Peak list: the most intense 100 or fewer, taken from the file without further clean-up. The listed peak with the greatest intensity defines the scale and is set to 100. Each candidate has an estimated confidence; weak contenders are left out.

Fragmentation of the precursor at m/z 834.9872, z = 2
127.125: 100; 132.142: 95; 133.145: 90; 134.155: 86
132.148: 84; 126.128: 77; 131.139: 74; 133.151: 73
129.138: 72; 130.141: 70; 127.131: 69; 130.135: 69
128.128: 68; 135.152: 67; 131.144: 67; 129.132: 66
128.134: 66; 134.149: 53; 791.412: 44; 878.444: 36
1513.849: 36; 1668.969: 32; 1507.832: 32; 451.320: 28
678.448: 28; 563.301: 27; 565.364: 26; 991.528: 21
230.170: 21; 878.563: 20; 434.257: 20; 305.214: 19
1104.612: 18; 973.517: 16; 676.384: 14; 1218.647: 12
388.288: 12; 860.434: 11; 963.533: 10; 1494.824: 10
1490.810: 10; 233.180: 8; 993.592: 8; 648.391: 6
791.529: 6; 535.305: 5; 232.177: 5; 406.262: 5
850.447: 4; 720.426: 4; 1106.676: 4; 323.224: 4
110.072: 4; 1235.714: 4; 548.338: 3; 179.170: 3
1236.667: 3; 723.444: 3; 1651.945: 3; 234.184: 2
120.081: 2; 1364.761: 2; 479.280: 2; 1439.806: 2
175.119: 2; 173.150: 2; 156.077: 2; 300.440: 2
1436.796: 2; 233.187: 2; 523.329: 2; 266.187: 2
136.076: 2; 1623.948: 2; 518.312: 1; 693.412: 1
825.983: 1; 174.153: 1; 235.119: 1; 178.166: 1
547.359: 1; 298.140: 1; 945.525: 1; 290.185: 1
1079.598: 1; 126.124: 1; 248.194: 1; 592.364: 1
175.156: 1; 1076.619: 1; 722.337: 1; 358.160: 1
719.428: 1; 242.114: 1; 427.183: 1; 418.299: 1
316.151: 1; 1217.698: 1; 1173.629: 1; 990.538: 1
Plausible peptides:
1) [TMTpro]-EEIDSILNK[TMTpro]: high, 99%
Formula: C61[13C]14H127N13[15N]4O24
Mass error: +0.4 ppm
Explained intensity: 89%
Bond coverage: 8 of 8
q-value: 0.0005
Protein: Spermine synthase (SMS, P52788)
Position in protein: 84-92
Measured neutral mass: 1667.960 Da
Order not shown by the fragments: none
Explained peaks:
m/z 127.125: tag reporter
m/z 132.142: tag reporter
m/z 133.145: tag reporter
m/z 134.155: tag reporter
m/z 132.148: tag reporter
m/z 126.128: tag reporter
m/z 131.139: tag reporter
m/z 133.151: tag reporter
m/z 129.138: tag reporter
m/z 130.141: tag reporter
m/z 127.131: tag reporter
m/z 130.135: tag reporter
m/z 128.128: tag reporter
m/z 135.152: tag reporter
m/z 131.144: tag reporter
m/z 129.132: tag reporter
m/z 128.134: tag reporter
m/z 134.149: tag reporter
m/z 791.412: b4+
m/z 878.444: b5+
m/z 1668.969: prec+
m/z 451.320: y1+
m/z 678.448: y3+
m/z 563.301: b2+
m/z 565.364: y2+
m/z 991.528: b6+
m/z 878.563: y5+
m/z 434.257: b1+
m/z 305.214: whole tag
m/z 1104.612: b7+
m/z 973.517: b6-H2O+
m/z 676.384: b3+
m/z 1218.647: b8+
m/z 860.434: b5-H2O+
m/z 963.533: a6+
m/z 993.592: y6+
m/z 648.391: a3+
m/z 791.529: y4+
m/z 535.305: a2+
m/z 406.262: a1+
m/z 850.447: a5+
m/z 1106.676: y7+
m/z 1235.714: y8+
m/z 548.338: y2-NH3+
m/z 825.983: prec-H2O++
m/z 298.140: int. IDS-H2O
m/z 126.124: tag reporter
m/z 1076.619: a7+
m/z 358.160: int. EID
m/z 316.151: int. IDS
m/z 1217.698: y8-H2O+

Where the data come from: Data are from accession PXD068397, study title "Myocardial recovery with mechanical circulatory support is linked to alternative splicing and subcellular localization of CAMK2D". Sample source (organism): Homo sapiens. The peptides result from digestion with trypsin. Instrument used: Q Exactive HF-X. Charge deconvolution was applied to those fragments whose charge was readable.